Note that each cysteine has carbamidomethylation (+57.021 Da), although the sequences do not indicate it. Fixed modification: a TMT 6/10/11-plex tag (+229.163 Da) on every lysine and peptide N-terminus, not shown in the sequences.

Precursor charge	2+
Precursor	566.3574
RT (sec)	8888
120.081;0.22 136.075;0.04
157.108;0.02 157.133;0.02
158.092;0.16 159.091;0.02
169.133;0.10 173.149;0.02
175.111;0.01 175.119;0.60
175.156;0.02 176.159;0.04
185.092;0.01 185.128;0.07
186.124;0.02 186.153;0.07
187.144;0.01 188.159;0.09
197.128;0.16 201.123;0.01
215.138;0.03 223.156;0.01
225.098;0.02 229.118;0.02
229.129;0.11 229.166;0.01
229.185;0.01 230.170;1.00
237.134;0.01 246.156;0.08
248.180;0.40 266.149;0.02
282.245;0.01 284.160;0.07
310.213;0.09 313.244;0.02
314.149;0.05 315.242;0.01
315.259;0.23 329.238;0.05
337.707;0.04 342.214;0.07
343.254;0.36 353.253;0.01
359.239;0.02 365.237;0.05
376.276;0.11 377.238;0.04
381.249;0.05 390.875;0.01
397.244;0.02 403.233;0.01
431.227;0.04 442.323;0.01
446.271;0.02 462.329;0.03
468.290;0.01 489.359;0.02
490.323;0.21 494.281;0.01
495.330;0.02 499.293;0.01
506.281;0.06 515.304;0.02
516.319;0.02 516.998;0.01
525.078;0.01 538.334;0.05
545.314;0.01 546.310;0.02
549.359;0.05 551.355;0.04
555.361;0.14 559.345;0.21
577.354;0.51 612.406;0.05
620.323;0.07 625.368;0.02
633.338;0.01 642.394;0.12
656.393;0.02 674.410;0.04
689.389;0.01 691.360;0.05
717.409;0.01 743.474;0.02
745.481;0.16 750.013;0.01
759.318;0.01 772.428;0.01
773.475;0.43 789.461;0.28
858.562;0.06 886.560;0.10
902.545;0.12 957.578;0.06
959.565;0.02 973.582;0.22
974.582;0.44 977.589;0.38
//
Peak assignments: 120.081 (imm(F)), 157.108 (y1-H2O), 157.133 (internal IA-CO), 158.092 (y1-NH3), 169.133 (internal PV-CO), 175.119 (y1), 185.092 (internal SP), 185.128 (internal IA), 197.128 (internal PV), 229.129 (y2-NH3), 230.170 (whole tag), 246.156 (y2), 266.149 (internal SPV-H2O), 284.160 (internal SPV), 310.213 (internal PVI), 315.259 (a1), 342.214 (y3-NH3), 343.254 (b1), 359.239 (y3), 381.249 (internal PVIA), 397.244 (internal SPVI), 431.227 (internal FSPV), 462.329 (a2), 490.323 (b2), 538.334 (y5-NH3), 549.359 (a3), 555.361 (y5), 559.345 (b3-H2O), 577.354 (b3), 625.368 (y6-NH3), 642.394 (y6), 656.393 (b4-H2O), 674.410 (b4), 745.481 (a5), 772.428 (y7-NH3), 773.475 (b5), 789.461 (y7), 858.562 (a6), 886.560 (b6)
Peptide call: LFSPVIAR
Assignment confidence: almost certain
Also possible: none
Mods: only the fixed ones
Chemical formula: C51[13C]4H91N12[15N]O12
Bond coverage: 7 of 7
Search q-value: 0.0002
Protein's organism: Homo sapiens
Order taken from the database: none

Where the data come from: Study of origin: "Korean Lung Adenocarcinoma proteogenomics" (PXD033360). In terms of species, the sample is from Homo sapiens. Enzyme used for proteolysis: trypsin. Mass spectrometer Q Exactive, fragmentation HCD.